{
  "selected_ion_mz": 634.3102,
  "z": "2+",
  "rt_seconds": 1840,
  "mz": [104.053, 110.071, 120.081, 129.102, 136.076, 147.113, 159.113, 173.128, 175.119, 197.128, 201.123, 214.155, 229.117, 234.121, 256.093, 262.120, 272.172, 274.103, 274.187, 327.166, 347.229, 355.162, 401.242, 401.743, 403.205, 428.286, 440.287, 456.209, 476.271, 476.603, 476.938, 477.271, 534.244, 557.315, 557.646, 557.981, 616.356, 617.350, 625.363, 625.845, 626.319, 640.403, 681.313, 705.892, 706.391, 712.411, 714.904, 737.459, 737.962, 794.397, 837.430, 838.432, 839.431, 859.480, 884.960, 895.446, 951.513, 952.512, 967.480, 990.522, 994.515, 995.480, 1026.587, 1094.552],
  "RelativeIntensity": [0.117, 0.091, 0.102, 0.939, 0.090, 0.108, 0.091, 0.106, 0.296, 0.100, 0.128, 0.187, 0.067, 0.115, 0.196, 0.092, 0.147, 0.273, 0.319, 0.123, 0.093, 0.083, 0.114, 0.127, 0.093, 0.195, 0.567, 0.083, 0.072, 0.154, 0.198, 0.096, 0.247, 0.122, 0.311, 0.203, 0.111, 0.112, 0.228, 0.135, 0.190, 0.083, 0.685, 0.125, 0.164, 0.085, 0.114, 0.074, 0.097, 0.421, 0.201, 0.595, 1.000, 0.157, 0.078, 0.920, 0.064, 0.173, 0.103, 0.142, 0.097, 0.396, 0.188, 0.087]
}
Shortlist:
1) GDTVTLFMNGGR	very strong
PTMs: none
Calculated monoisotopic mass: 1266.6027 Da
Precursor mass error: +2.5 ppm
Cleavages seen: 7 of 11
From protein: RNA helicase (Amuc_0452, B2UNH8)
Organism: Akkermansia muciniphila
Observed mass: 1266.606 Da
Residues the ladder does not order: G1-T3, N9-G11
What each peak is: 175.119 y1 | 403.205 y4 | 534.244 y5 | 681.313 y6 | 794.397 y7 | 895.446 y8 | 994.515 y9 | 274.103 b3 | 256.093 b3-H2O | 355.162 b4-H2O | 456.209 b5-H2O | 104.053 Imm-M | 120.081 Imm-F

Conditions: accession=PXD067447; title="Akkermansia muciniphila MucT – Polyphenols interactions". The analysed material came from Akkermansia muciniphila ATCC BAA-835. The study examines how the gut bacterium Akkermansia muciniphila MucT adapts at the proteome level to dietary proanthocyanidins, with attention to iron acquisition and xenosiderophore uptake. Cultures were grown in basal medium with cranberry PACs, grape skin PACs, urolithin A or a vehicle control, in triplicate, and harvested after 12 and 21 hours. Recorded for this sample: strain: MucT (ATCC BAA-835); material: cells; medium: basal medium; treatment: vehicle control; time: 12 h. Digest: trypsin. MS2 spectra: HCD, acquired on Orbitrap Exploris 480.